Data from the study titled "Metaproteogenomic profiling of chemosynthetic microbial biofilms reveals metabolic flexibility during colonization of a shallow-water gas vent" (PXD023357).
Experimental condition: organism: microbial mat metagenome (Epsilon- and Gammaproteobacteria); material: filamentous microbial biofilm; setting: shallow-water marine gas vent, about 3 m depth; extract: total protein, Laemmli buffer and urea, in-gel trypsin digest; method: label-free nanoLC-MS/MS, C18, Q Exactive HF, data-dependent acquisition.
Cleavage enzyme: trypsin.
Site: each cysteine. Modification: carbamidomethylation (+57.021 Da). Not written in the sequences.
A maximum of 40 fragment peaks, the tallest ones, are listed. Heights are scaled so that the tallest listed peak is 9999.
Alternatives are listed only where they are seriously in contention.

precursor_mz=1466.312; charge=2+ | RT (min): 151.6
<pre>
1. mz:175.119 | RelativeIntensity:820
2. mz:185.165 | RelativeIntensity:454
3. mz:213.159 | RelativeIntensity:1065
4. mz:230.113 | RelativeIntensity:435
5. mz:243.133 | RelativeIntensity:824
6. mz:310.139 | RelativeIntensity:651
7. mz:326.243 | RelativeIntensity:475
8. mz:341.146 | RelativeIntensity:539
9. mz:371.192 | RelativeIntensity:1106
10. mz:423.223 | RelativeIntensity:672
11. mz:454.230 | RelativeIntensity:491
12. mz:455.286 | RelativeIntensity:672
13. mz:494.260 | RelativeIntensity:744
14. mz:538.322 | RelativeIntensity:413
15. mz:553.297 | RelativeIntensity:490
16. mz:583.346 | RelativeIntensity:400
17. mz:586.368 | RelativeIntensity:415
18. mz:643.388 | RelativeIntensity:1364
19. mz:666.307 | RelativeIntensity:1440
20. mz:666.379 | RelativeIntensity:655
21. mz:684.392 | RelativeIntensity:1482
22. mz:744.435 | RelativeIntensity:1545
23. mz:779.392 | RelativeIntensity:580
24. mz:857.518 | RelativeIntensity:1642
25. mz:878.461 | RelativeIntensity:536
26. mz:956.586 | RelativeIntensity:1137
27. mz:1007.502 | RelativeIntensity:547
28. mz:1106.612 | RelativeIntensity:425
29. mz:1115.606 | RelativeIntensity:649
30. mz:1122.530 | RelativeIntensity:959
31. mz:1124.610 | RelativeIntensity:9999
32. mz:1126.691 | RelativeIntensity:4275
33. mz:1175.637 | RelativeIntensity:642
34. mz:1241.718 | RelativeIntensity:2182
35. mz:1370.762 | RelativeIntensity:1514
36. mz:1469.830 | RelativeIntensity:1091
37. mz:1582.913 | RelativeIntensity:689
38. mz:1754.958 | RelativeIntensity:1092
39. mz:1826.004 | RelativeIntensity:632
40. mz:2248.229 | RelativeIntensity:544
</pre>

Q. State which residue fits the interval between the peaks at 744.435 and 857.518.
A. Delta = 113.083; match: leucine or isoleucine (L/I) (residue mass 113.084).

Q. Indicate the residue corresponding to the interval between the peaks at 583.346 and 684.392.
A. A difference of 101.046 is observed; it matches threonine (T), residue mass 101.048.

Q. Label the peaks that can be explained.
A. 1124.610 [y23²⁺], 1126.691 [y12], 1241.718 [y13], 857.518 [y9], 744.435 [y8], 1370.762 [y14], 684.392 [b6], 643.388 [y7], 956.586 [y10], 371.192 [int(LEQ)], 1754.958 [y18], 1469.830 [y15], 213.159 [b2], 243.133 [int(LE)], 175.119 [y1], 494.260 [int(PPDLA)], 1582.913 [y16], 423.223 [int(PPDL)], 455.286 [b4], 666.379 [b6-H2O], 310.139 [int(PPD)], 1115.606 [y23-H2O²⁺], 1826.004 [y19], 2248.229 [y23], 454.230 [int(PDLAG)], 326.243 [b3], 185.165 [a2], 230.113 [int(QT)], 1106.612 [b10], 586.368 [y6], 583.346 [b5]

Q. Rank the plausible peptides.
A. LVLEQTPPDLAGDIVEN[Deamidated]GIVLTGGGALIR
Assignment confidence: 99%

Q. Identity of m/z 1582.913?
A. The ion at m/z 1582.913 is y16, corresponding to the last 16 residues (IVENGIVLTGGGALIR), charge 1+.